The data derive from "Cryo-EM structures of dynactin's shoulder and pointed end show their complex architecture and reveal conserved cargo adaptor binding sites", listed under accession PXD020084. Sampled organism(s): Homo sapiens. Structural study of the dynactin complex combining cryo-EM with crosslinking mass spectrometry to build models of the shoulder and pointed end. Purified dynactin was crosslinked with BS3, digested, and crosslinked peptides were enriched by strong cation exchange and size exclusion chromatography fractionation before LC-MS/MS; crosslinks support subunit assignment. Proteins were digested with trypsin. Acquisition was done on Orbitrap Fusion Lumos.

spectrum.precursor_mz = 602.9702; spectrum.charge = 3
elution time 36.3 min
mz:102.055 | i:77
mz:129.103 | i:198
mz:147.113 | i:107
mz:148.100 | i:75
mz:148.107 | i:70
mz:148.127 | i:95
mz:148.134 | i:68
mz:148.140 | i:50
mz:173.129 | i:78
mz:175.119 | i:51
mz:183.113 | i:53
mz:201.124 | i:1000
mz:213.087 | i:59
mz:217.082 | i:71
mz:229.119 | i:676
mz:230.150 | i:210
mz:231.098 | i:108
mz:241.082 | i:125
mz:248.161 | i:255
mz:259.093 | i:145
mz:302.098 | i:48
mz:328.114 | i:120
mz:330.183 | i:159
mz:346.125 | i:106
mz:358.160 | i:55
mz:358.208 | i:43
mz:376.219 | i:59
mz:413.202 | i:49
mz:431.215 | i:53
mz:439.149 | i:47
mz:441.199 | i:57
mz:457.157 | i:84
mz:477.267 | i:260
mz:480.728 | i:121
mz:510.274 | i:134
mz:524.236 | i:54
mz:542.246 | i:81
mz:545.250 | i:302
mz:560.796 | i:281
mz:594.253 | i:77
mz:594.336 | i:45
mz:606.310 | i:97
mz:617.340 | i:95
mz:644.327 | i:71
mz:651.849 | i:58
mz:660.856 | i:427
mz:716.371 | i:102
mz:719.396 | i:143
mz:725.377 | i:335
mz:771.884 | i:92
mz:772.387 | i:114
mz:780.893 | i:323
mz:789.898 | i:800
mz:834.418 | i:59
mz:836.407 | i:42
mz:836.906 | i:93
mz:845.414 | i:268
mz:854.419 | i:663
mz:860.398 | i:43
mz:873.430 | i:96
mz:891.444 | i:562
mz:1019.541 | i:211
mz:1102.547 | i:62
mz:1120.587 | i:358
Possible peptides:
#1 VEEESITKGDLETQTK (0.99)
Calculated mass: 1805.8895 Da | Precursor error: -0.4 ppm | Share of listed intensity explained: 80% | Backbone bonds with an ion: 15 of 15 | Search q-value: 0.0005 | Source protein: Isoform 2 of CAP-Gly domain-containing linker protein 1 (CLIP1, P30622-1) | Protein positions: 445-460 | Protein's organism: Homo sapiens | Observed mass: 1805.889 Da
Identified fragments:
y1 +K 147.113
y2 +T 248.161
y3 +Q 376.219
y4 +T 477.267
y5 +E 606.310
y6 +L 719.396
y7 +D 834.418
y8 +G 891.444
y9 +K 1019.541
y9^2 510.274
y10 +T 1120.587
y10^2 560.796
y11^2 +I 617.340
y12^2 +S 660.856
y13^2 +E 725.377
y14^2 +E 789.898
y15^2 +E 854.419
b2 +VE 229.119
b3 +E 358.160
y1-18 129.103
y2-18 230.150
y3-18 358.208
y8-18 873.430
y12-18^2 651.849
y13-18^2 716.371
y14-18^2 780.893
y15-18^2 845.414
a2 201.124
int. ET-18 213.087
int. ES 217.082
int. ET 231.098
int. EE-18 241.082
int. EE 259.093
int. EES-18 328.114
int. EES 346.125
int. ESIT 431.215
Imm-E 102.055